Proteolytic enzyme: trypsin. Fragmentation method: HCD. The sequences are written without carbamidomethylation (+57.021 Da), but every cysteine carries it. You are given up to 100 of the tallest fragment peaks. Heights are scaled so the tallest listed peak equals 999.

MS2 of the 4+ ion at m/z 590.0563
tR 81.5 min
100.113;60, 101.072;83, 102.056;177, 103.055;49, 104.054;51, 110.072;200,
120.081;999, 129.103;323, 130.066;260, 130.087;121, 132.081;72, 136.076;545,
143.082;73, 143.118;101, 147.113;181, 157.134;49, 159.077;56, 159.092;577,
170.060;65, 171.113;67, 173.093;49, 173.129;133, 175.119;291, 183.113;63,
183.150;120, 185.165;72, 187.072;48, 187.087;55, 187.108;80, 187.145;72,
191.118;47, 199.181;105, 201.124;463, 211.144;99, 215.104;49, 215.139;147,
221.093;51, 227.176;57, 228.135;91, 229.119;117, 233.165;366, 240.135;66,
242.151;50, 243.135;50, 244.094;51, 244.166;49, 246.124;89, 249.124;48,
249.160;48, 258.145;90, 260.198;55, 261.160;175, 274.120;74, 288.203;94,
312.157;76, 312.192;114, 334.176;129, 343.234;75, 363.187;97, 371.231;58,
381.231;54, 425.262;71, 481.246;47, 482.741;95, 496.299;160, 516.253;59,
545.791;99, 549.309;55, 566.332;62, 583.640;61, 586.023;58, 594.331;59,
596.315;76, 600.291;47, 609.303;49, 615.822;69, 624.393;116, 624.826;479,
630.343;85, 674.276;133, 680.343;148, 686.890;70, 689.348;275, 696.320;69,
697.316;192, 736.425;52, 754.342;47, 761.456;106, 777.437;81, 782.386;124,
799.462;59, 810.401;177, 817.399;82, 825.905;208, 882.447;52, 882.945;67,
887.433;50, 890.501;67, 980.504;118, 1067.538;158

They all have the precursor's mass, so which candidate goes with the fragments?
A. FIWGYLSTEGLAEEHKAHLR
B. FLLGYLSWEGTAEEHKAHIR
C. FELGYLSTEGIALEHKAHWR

Candidate B: FLLGYLSWEGTAEEHKAHIR.

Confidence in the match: very high, 99%
Interpreted peaks:
120.081 → imm. F
159.092 → imm. W
136.076 → imm. Y
624.826 → y11(2+)
201.124 → int(LS)
233.165 → a2
175.119 → y1
689.348 → y12(2+)
825.905 → y14(2+)
110.072 → imm. H
102.056 → imm. E
261.160 → b2
496.299 → y4
680.343 → y12-H2O(2+)
173.129 → int(LS-CO)
334.176 → int(LGY)
782.386 → y13(2+)
624.393 → y5
761.456 → y6
199.181 → int(LL-CO)
143.118 → int(LG-CO)
545.791 → y9(2+)
288.203 → y2
246.124 → int(SW-CO)
817.399 → y14-NH3(2+)
596.315 → y10(2+)
274.120 → int(SW)
425.262 → y3
615.822 → y11-H2O(2+)
890.501 → y7
171.113 → int(LG)
882.945 → y15(2+)+i
183.113 → int(LS-H2O)
566.332 → a5
594.331 → b5
227.176 → int(LL)
159.077 → int(GT)
381.231 → y6(2+)
882.447 → y15(2+)
221.093 → int(GY)
173.093 → int(TA)
187.072 → int(EG)